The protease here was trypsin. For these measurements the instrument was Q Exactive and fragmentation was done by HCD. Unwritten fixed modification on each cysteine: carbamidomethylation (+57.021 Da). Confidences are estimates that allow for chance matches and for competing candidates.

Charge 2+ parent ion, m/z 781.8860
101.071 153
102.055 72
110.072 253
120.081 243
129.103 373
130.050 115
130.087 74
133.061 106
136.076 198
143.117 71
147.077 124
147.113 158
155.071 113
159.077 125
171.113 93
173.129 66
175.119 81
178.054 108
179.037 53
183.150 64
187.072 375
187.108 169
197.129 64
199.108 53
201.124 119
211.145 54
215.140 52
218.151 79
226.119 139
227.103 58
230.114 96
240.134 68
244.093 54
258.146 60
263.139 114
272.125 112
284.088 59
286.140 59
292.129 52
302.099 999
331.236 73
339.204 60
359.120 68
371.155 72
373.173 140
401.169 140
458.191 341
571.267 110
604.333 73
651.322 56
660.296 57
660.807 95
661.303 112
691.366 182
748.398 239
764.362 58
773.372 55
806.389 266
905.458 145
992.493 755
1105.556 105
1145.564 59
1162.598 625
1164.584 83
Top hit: DADVGISVDSGTDIAK - 99%
Elemental formula: C64H107N17O28
Calculated monoisotopic mass: 1561.7471 Da
Precursor mass error: +6.6 ppm
Bonds covered: 12 of 15
Precursor neutral mass: 1561.757 Da
Fragment ions: 302.099 -> b3+, 992.493 -> y10+, 1162.598 -> y12+, 187.072 -> b2+, 129.103 -> y1-H2O+, 458.191 -> b5+, 806.389 -> y8+, 691.366 -> y7+, 187.108 -> SV internal, 147.113 -> y1+, 905.458 -> y9+, 401.169 -> b4+, 373.173 -> a4+, 159.077 -> a2+, 201.124 -> y2-NH3+, 272.125 -> DVG internal, 171.113 -> GI internal, 218.151 -> y2+, 130.087 -> y1-NH3+, 331.236 -> y3+, 604.333 -> y6+, 143.117 -> GI-CO internal, 240.134 -> GIS-H2O internal, 258.146 -> GIS internal, 284.088 -> b3-H2O+, 286.140 -> ADV internal, 1145.564 -> y12-NH3+, 773.372 -> p-NH3++